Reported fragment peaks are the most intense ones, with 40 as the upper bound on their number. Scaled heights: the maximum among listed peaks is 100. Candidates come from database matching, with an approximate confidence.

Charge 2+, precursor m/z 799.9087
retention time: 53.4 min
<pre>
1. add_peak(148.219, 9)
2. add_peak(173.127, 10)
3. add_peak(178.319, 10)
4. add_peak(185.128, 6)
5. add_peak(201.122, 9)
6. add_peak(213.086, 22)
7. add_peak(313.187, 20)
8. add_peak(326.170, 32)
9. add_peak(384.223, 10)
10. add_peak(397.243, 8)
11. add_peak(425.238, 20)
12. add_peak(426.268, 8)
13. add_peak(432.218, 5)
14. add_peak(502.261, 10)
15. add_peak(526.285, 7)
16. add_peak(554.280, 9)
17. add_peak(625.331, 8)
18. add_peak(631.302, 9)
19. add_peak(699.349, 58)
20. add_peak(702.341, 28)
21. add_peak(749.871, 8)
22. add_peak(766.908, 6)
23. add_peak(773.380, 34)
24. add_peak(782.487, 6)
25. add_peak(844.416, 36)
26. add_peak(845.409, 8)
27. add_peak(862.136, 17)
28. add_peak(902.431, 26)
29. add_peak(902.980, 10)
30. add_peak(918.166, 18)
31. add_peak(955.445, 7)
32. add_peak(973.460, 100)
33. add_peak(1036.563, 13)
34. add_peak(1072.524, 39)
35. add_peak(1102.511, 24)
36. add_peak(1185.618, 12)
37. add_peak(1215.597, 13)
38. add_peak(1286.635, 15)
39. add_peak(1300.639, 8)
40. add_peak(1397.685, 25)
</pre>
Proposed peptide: ALQALEAGANLDEGAR (confidence 99%)
Modified residues: none
Calculated monoisotopic mass: 1597.8060 Da
Error: -2.0 ppm
Intensity explained: 33%
Bonds covered: 8 of 15
Observed mass: 1597.803 Da
Order not fixed by the main ion series: A1-L2, A9-D12, E13-R16
Identified fragments: 973.46 = y10 | 902.43 = y9 | 1102.51 = y11 | 313.19 = b3 | 1286.64 = y13 | 1215.60 = y12 | 384.22 = b4 | 426.27 = internal LQAL | 845.41 = y8 | 185.13 = b2 | 432.22 = y4
Looks chimeric with: VTPDLVEAAAEGSGGPK (2+), giving 201.12 = b2 | 502.26 = y6 | 526.29 = b5 | 631.30 = y7 | 702.34 = y8 | 773.38 = y9 | 844.42 = y10 | 1072.52 = y12 | 1300.64 = y14 | 1397.69 = y15

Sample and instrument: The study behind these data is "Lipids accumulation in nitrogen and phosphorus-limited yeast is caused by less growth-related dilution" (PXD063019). Species listed for the study: Yarrowia lipolytica and Rhodotorula toruloides. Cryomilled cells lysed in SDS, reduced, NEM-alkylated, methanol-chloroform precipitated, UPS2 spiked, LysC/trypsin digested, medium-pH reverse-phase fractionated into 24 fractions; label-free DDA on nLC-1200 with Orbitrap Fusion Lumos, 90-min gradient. Experimental condition: strain: IFO0880; material: cells; method: label-free data-dependent acquisition, Orbitrap Fusion Lumos. Proteolysis: trypsin. The fragmentation method was HCD.